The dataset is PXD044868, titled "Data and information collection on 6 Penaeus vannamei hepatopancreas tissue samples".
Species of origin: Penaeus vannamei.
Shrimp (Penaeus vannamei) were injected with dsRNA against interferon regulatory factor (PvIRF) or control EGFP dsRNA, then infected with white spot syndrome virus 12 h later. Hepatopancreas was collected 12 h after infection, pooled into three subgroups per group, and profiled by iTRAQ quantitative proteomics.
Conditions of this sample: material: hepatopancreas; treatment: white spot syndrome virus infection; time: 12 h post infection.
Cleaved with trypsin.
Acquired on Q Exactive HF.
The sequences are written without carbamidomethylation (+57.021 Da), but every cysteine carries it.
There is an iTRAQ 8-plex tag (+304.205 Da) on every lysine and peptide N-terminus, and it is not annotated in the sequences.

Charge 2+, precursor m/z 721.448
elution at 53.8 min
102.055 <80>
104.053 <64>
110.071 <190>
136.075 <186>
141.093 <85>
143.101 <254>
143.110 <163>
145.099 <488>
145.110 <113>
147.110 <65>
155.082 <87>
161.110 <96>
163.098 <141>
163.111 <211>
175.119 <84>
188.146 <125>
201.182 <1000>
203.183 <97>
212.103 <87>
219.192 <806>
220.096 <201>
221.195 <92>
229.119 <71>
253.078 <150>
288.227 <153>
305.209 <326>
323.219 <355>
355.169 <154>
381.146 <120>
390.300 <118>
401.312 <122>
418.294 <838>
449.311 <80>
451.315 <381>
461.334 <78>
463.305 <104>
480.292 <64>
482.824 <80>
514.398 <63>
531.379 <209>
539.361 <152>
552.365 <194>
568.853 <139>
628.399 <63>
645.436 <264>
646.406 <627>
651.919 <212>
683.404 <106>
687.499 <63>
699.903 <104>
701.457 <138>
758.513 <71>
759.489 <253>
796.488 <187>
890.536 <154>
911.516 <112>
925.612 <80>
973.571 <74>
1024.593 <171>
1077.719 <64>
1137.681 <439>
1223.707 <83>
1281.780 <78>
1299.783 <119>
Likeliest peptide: LLDLMTK
Posterior probability: 0.99
Modifications: only the fixed ones
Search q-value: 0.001
Precursor neutral mass: 1440.881 Da
Stretches of unproven order: none
Assigned peaks: 418.294 is b1, 646.406 is b3, 451.315 is y1, 305.209 is intact tag, 759.489 is b4, 531.379 is b2, 552.365 is y2, 796.488 is y4, 1024.593 is y6, 890.536 is b5, 390.300 is a1, 911.516 is y5, 683.404 is y3, 973.571 is b6-H2O, 104.053 is imm M, 628.399 is b3-H2O